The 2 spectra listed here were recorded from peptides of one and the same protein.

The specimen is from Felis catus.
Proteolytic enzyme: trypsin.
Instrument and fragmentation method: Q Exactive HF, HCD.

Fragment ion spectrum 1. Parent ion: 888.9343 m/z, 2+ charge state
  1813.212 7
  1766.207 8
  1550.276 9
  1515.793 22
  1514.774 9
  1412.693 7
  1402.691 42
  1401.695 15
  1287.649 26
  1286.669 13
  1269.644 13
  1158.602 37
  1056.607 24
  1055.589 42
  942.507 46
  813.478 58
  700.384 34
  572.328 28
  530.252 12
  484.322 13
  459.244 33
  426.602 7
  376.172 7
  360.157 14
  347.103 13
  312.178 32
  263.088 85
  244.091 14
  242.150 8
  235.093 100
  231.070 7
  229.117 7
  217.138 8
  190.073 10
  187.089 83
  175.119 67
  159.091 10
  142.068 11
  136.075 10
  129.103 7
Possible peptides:
#1 MMLDQCLELQLFHR	99%
Fragment annotation: 175.12: y1, 229.12: int(LD), 235.09: a2, 242.15: int(LQ), 244.09: int(DQ), 263.09: b2, 312.18: y2, 347.10: int(DQC), 360.16: int(MLD), 376.17: b3, 459.24: y3, 572.33: y4, 700.38: y5, 813.48: y6, 942.51: y7, 1055.59: y8, 1158.60: y9, 1269.64: y10-NH3, 1286.67: y10, 1401.70: y11, 1514.77: y12

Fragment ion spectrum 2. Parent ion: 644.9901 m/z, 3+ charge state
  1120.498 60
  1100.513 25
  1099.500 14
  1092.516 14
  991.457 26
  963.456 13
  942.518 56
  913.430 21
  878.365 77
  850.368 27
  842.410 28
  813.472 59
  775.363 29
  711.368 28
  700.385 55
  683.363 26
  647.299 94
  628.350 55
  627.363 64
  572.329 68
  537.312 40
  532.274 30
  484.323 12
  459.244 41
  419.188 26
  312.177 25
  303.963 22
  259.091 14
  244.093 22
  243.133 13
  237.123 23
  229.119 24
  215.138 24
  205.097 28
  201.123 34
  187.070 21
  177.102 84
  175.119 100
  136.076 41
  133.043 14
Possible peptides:
#1 RMMLDQCLELQLFHR	99%
Fragment annotation: 175.12: y1, 201.12: int(LD-CO), 215.14: int(LE-CO), 229.12: int(LD), 243.13: int(LE), 244.09: int(DQ), 312.18: y2, 419.19: b3, 459.24: y3, 532.27: b4, 572.33: y4, 647.30: b5, 683.36: y5-NH3, 700.39: y5, 775.36: b6, 813.47: y6, 850.37: a7, 878.37: b7, 942.52: y7, 963.46: a8, 991.46: b8, 1120.50: b9

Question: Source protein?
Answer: Spectrin alpha, non-erythrocytic 1 (SPTAN1, A0ABI8AFI9).